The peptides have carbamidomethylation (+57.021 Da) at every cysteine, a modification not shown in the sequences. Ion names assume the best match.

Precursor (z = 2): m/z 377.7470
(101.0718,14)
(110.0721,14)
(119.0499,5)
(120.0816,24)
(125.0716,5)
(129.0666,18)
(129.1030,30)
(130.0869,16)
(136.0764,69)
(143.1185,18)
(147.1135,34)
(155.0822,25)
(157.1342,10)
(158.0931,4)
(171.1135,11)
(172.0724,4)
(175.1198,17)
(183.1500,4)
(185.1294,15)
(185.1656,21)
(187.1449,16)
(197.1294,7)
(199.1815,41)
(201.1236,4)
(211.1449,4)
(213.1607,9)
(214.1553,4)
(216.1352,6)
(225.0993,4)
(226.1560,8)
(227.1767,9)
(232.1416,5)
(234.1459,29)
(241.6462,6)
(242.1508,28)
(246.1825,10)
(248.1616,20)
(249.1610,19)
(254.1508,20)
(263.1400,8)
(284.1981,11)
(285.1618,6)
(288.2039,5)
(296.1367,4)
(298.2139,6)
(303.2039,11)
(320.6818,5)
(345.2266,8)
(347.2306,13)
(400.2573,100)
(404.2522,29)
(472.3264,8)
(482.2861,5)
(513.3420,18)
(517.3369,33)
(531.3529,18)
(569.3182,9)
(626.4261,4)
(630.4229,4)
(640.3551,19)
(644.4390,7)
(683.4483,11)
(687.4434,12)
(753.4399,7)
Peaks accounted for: y1 +K at 147.1135, y2 +V at 246.1825, y3 +G at 303.2039, y4 +P at 400.2573, y5 +I at 513.3420, y6 +L at 626.4261, y7 +G at 683.4483, b2 +AG at 129.0666, b3 +L at 242.1508, y1-H2O at 129.1030, y1-NH3 at 130.0869, a2 at 101.0718, a3 at 214.1553, PGV internal at 254.1508, GLI internal at 284.1981
Best hit: AGLIPGVK (99%)
Molecular formula: C35H63N9O9
Error: +6.1 ppm
Backbone bonds with an ion: 7 of 7
Protein match: 37S ribosomal protein MRP2, mitochondrial (MRP2, Q5AJZ7)
Neutral mass: 753.479 Da

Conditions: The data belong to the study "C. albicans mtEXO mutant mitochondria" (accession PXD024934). Derived from Candida albicans. Conditions of this sample: material: isolated mitochondria; extract: FASP trypsin digest. The digest was prepared with trypsin. Note that the data were acquired on LTQ Orbitrap Elite with HCD fragmentation.